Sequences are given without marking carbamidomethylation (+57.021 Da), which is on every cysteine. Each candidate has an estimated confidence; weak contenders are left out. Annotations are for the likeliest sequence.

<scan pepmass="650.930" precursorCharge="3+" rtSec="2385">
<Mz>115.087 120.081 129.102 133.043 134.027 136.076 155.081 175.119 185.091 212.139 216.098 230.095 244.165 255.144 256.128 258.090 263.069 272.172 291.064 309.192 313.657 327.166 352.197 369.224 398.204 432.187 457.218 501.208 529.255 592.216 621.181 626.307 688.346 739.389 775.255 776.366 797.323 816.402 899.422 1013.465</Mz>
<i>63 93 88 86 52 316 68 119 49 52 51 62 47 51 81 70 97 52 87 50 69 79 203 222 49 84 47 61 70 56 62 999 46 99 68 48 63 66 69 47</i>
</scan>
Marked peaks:
* 175.119 = y1 +R
* 272.172 = y2 +P
* 369.224 = y3 +P
* 529.255 = y4 +C
* 626.307 = y5 +P
* 313.657 = y5^2
* 739.389 = y6 +L
* 899.422 = y7 +C
* 1013.465 = y8 +N
* 621.181 = b5
* 775.255 = b7 +PG
* 255.144 = y2-17
* 352.197 = y3-17
* 133.043 = a1
* 155.081 = internal-PG
* 230.095 = internal-PC-28
* 258.090 = internal-PC
* 432.187 = internal-PGYN
* 592.216 = internal-PGYNC
* 136.076 = Imm-Y
Best match: CEN[Deamidated]TDPGYNCLPCPPR
Certainty: very strong, 99%
Matched intensity: 69%
Protein's organism: Homo sapiens
Measured neutral mass: 1949.768 Da

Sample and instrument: Sample source (organism): Homo sapiens. Cell culture supernatants (secretome) of IL-1beta stimulated HUVECs were digested and analysed by shotgun LC-MS/MS on a Q Exactive orbitrap. Experimental condition: strain: HUVEC (primary human umbilical vein endothelial cells); material: cell culture supernatant (secretome); treatment: interleukin-1 beta; method: shotgun LC-MS/MS, Q Exactive. The proteins underwent trypsin digestion. Fragmentation used: HCD.